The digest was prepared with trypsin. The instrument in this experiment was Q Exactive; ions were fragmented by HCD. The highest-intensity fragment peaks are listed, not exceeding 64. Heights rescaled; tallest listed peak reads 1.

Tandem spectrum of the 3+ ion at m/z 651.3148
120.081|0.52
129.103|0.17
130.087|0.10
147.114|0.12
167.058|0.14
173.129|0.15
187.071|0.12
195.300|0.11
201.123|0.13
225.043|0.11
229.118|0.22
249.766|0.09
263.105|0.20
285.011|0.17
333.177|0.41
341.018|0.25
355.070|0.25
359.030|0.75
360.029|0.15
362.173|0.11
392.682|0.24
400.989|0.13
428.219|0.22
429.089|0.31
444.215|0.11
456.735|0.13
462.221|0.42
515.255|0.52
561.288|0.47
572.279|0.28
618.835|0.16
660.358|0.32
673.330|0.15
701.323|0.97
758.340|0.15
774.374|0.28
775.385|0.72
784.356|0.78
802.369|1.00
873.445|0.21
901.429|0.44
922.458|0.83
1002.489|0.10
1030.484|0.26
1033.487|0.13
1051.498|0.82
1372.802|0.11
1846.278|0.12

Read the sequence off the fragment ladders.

The precursor has m/z 651.3148 and charge 3+, which gives a neutral mass of 1950.923 Da.

y series, read from the C-terminus, beginning at water plus a proton (19.018):
y1 147.114: +128.096 = K
y? 333.177: +186.063 = perhaps W, or A + D, or E + G (order unknown)
y? 462.221: +129.044 = E
y? 561.288: +99.067 = V
y? 660.358: +99.070 = V
y? 775.385: +115.027 = D
y? 922.458: +147.073 = F
y? 1051.498: +129.040 = E
Intact peptide (MH+) less the final y ion: 900.43 = a gap, left open

b series (read from the N-terminus; start 1.007, a proton):
b? 515.255: +514.248 = a gap, left open
b? 572.279: +57.024 = G
b? 701.323: +129.044 = E
b? 802.369: +101.046 = T
b? 901.429: +99.060 = V
b? 1030.484: +129.055 = E

So far the sequence reads (514.248 Da)GETVEFDVVE(186.063 Da)K, with masses in place of the unread parts.

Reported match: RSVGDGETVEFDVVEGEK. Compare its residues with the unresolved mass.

514.248: RSVGD, 514.250 by calculation
186.063: GE, 186.064 by calculation
Calculated mass 1950.917 Da; observed 1950.923 Da.

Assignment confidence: very high
Fragment matches:
120.08 imm(F)
129.10 y1-H2O
130.09 y1-NH3
147.11 y1
173.13 int. TV-CO
187.07 int. GE
201.12 int. TV
229.12 int. VE
263.11 int. FD
333.18 y3
362.17 int. FDV
392.68 b8-H2O^2
444.22 y4-H2O
462.22 y4
515.26 b5
561.29 y5
572.28 b6
660.36 y6
673.33 a7
701.32 b7
774.37 a8
775.39 y7
784.36 b8-H2O
802.37 b8
873.45 a9
901.43 b9
922.46 y8
1002.49 a10
1030.48 b10
1033.49 y9-H2O
1051.50 y9